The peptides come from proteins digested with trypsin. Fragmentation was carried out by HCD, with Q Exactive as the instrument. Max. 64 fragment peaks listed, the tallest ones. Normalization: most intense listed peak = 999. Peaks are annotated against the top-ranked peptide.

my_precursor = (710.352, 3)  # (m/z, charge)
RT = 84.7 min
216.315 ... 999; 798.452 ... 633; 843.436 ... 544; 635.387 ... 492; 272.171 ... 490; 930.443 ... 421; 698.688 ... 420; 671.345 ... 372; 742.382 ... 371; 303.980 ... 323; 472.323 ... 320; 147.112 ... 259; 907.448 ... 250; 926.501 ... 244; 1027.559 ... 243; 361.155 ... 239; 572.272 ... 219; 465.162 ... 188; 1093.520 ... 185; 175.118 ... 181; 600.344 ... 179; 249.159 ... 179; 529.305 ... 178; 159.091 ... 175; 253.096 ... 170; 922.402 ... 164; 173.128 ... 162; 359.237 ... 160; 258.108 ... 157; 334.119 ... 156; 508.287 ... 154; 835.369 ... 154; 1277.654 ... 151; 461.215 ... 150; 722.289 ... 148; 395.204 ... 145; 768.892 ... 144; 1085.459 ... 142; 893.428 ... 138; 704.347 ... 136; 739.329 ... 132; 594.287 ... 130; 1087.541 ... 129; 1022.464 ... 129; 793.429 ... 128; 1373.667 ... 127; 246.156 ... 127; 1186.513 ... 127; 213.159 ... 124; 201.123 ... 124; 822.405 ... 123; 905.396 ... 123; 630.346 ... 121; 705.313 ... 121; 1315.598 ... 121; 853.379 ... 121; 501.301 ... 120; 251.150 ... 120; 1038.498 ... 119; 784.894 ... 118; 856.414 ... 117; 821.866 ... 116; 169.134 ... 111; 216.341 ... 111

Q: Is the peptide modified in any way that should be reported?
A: No.

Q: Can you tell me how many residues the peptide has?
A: The peptide has 17 residues.

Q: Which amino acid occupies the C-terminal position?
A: Arginine (R)

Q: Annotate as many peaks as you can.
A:
- 159.091: imm(W)
- 175.118: y1
- 246.156: y2
- 359.237: y3
- 361.155: b6-18^2+
- 461.215: b8-18^2+
- 472.323: y4
- 635.387: y5
- 704.347: p-18^3+
- 722.289: b6-17
- 798.452: y6
- 835.369: b7-17
- 922.402: b8-17
- 926.501: y7
- 1027.559: y8
- 1085.459: b9-17
- 1186.513: b10-17
- 1277.654: y10

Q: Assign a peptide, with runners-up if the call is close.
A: QGTWEHISYTQYYLLAR, 0.99
Further peaks fit a co-eluting peptide: DELHVVEAEAMNYEGSPIK (3+, m/z 711.01): y1 147.112, y5 501.301, b5 594.287, y6 630.346, y8 907.448, y9 1038.498, b10 1093.520